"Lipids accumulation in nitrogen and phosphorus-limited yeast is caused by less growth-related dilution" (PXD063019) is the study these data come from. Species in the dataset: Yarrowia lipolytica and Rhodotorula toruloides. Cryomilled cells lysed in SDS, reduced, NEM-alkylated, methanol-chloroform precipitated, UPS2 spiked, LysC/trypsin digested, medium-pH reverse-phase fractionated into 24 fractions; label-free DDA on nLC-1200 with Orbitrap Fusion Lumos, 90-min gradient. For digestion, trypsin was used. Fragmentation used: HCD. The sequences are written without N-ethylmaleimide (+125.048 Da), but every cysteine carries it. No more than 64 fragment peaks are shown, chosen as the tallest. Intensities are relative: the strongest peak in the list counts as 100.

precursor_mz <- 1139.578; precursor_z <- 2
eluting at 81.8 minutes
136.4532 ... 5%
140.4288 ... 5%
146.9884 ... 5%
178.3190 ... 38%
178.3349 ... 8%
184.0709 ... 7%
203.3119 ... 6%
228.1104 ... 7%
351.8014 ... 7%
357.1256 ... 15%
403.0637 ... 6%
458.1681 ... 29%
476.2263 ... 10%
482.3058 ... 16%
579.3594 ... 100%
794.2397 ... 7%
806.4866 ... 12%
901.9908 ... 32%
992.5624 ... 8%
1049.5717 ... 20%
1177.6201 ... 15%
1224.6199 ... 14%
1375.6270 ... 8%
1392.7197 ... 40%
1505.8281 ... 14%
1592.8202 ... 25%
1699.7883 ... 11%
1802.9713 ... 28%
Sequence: [Acetyl]-MNSTPISISQQGGENLPPPLR
Match confidence: 99%
Competing matches: nothing close
Formula: C97H160N28O33S
Residues the ladder does not order: M1-T4, P5-I6, S7-I8, S9-Q10, G12-E14, N15-L16, P18-R21
Identified fragments:
- 357.1256: b3-H2O
- 458.1681: b4-H2O
- 482.3058: y4
- 579.3594: y5
- 806.4866: y7
- 901.9908: y17^2+
- 1049.5717: y10
- 1177.6201: y11
- 1392.7197: y13
- 1592.8202: y15
- 1699.7883: b16
- 1802.9713: y17